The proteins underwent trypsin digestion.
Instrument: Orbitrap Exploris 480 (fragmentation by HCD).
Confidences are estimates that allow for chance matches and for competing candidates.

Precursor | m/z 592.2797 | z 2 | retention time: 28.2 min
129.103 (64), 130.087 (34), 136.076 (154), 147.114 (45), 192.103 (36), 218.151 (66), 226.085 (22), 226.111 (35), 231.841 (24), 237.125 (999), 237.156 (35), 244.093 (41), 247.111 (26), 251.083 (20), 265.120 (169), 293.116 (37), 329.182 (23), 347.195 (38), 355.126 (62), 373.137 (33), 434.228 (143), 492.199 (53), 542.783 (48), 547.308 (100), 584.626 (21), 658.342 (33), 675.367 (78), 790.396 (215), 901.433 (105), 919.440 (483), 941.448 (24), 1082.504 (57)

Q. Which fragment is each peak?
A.
- 147.114: y1
- 218.151: y2
- 347.195: y3
- 434.228: y4
- 547.308: y5
- 675.367: y6
- 790.396: y7
- 919.440: y8
- 1082.504: y9
- 265.120: b2
- 129.103: y1-H2O
- 130.087: y1-NH3
- 329.182: y3-H2O
- 658.342: y6-NH3
- 901.433: y8-H2O
- 247.111: b2-H2O
- 237.125: a2
- 244.093: DQ internal
- 293.116: YE internal
- 355.126: EDQ-H2O internal
- 373.137: EDQ internal
- 136.076: Imm-Y

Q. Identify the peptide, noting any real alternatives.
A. TYEDQLSEAK
Probability correct: 99%

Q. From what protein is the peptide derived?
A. Myosin heavy chain 7B (myh7b, G1KH46, Anolis carolinensis), residues 1261 to 1270.